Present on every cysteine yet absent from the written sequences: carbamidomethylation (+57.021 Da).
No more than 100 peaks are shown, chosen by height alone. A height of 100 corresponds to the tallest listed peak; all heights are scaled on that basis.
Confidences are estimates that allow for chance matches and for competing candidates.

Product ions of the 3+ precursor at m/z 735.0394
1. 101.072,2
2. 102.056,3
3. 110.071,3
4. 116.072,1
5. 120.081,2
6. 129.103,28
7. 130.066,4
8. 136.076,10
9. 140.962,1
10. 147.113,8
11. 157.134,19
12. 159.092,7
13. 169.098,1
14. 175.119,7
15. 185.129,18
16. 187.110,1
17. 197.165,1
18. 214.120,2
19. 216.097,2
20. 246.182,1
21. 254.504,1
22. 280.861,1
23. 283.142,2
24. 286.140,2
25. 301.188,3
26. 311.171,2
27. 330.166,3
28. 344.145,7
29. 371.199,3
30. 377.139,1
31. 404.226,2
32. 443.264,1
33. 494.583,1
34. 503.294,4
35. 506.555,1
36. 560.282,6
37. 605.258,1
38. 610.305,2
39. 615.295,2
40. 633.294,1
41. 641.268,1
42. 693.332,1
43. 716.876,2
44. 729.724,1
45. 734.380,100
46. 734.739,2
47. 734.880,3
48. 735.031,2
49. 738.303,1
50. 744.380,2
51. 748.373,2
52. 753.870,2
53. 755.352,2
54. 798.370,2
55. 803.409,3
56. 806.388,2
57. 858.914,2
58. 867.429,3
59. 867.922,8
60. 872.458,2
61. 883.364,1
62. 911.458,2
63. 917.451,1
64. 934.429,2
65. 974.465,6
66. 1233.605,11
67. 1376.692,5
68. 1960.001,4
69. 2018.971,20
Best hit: ALADVEVEKDKADANMVAASR (0.99)
Calculated mass: 2202.0950 Da
Cleavages seen: 10 of 20
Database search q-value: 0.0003
Protein match: Kinesin-like protein, putative (Tb11.01.2530, Q383K3)
Position in protein: 444-464
Organism: Trypanosoma brucei
Neutral mass: 2202.096 Da
Peak identities: imm(E) = 102.056, a2 = 157.134, y1 = 175.119, b2 = 185.129, int(ADV) = 286.140, int(DVE) = 344.145, b4 = 371.199, y4 = 404.226, int(KDKA) = 443.264, y5 = 503.294, y14-H2O++ = 744.380, y7 = 748.373, y16-NH3++ = 858.914, y16++ = 867.429, y9 = 934.429, y18++ = 974.465, y13 = 1376.692, y19 = 2018.971

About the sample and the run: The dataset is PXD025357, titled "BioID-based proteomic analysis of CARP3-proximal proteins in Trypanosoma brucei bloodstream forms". The sample was obtained from Trypanosoma brucei. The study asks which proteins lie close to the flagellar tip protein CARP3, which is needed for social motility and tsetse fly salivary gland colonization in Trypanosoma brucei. Experimental condition: material: cells; time: bloodstream form. Proteolytic enzyme: trypsin. The mass spectrometer used for acquisition was Q Exactive. These are deconvoluted peaks, so an ion of higher charge, the precursor included, can appear at its 1+ m/z.